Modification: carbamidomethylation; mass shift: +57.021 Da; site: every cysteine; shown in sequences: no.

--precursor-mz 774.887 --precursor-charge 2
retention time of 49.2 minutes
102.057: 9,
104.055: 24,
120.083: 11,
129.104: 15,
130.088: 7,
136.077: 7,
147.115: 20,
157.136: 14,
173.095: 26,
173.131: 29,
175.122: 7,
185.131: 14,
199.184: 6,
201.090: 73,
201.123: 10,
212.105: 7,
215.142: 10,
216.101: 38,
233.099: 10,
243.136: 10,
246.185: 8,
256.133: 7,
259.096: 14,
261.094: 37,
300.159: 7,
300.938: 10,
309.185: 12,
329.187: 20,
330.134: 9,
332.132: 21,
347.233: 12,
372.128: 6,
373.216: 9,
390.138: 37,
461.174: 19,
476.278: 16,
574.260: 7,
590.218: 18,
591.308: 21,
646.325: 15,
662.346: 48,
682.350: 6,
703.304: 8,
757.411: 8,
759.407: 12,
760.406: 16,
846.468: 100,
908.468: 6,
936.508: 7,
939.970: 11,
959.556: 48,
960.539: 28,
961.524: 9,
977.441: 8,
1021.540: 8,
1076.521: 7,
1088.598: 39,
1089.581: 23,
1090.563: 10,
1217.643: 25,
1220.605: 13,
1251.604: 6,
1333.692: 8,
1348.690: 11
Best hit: AEMEEIALADETVK
Posterior probability: 99%
Modified residues: none; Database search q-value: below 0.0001; Protein match: Leucine--tRNA ligase (leuS, A0AAW8RHJ0); Measured neutral mass: 1547.759 Da
Assigned peaks: 102.057 (E immonium), 104.055 (M immonium), 129.104 (y1-H2O+), 130.088 (y1-NH3+), 147.115 (y1+), 157.136 (internal IA-CO), 173.095 (a2+), 185.131 (internal IA), 201.090 (b2+), 215.142 (internal EI-CO), 233.099 (internal EM-CO), 243.136 (internal EI), 246.185 (y2+), 259.096 (internal EE), 261.094 (internal EM), 300.159 (internal LAD), 332.132 (b3+), 347.233 (y3+), 372.128 (internal EME-H2O), 390.138 (internal EME), 461.174 (b4+), 476.278 (y4+), 590.218 (b5+), 591.308 (y5+), 662.346 (y6+), 703.304 (b6+), 757.411 (y7-H2O+), 846.468 (y8+), 959.556 (y9+), 1088.598 (y10+), 1217.643 (y11+), 1348.690 (y12+)

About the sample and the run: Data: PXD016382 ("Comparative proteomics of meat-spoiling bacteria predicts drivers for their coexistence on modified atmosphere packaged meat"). The sample: material: bacterial cells; medium: meat simulation medium; time: exponential growth phase. Peptides were produced with trypsin as the protease. Spectra from Q Exactive HF-X, fragmentation method HCD.